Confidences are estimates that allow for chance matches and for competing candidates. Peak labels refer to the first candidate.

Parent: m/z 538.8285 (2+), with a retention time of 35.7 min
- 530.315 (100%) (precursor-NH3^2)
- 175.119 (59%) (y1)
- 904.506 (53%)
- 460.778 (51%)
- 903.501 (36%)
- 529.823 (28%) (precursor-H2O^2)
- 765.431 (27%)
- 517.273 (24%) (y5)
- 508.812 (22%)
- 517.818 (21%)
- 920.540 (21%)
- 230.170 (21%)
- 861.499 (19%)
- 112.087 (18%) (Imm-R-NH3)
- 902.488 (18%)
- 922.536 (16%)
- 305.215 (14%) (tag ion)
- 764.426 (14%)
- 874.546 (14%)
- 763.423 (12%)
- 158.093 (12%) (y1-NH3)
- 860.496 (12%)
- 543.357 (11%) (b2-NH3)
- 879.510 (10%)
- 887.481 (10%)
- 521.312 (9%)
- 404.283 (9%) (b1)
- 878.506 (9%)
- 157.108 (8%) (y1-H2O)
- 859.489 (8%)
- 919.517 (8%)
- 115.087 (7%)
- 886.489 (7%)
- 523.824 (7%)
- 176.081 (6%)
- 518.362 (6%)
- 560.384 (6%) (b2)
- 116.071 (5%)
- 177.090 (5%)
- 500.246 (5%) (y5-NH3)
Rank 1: (+304.21)-VRPSASR (moderate)
Precursor neutral mass: 1075.642 Da

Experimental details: The material is from Homo sapiens. Protease used: trypsin. These are HCD spectra acquired on Orbitrap Exploris 480.